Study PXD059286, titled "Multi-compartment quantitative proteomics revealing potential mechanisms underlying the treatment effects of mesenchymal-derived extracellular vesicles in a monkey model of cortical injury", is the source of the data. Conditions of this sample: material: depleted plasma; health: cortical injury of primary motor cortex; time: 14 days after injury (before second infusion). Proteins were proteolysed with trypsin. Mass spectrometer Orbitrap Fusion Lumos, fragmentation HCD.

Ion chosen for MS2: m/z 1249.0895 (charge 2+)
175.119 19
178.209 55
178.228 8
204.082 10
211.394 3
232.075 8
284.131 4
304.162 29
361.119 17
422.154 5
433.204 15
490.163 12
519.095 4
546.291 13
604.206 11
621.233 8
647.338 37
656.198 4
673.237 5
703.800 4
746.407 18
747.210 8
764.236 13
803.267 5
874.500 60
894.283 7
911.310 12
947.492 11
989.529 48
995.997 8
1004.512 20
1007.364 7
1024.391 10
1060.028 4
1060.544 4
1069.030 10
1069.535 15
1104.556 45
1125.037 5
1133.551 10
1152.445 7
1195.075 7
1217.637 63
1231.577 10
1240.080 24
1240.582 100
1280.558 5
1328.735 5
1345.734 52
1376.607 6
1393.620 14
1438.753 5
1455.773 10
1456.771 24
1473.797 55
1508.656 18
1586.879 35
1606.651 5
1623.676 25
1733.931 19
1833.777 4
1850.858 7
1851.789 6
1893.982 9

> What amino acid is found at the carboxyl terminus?
Arginine [R].

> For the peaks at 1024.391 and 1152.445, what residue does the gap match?
Taking the difference yields 128.054, in agreement with glutamine (Q), residue mass 128.059.

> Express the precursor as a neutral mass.
2496.164 Da, obtained as 2 × (m/z − 1.00728).

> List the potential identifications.
* C[Carbamidomethyl]AEENC[Carbamidomethyl]FIQKLDDKVTLEER, very strong, 99%

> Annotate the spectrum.
y1: 175.119
a2: 204.082
b2: 232.075
y2: 304.162
b3: 361.119
int NC[Carbamidomethyl]F: 422.154
y3: 433.204
b4: 490.163
y4: 546.291
b5: 604.206
y5: 647.338
y6: 746.407
b6-NH3: 747.210
b6: 764.236
y7: 874.500
b7-NH3: 894.283
b7: 911.310
y15++: 947.492
y8: 989.529
y16-NH3++: 995.997
y16++: 1004.512
b8-NH3: 1007.364
b8: 1024.391
y17-H2O++: 1060.028
y17++: 1069.030
y17++ M+1: 1069.535
y9: 1104.556
y18-NH3++: 1125.037
y18++: 1133.551
b9: 1152.445
y10: 1217.637
precursor-H2O++: 1240.080
precursor-NH3++: 1240.582
b10: 1280.558
y11: 1345.734
b11-NH3: 1376.607
b11: 1393.620
y12-H2O: 1455.773
y12-NH3: 1456.771
y12: 1473.797
b12: 1508.656
y13: 1586.879
b13-NH3: 1606.651
b13: 1623.676
y14: 1733.931
b15: 1850.858
y15: 1893.982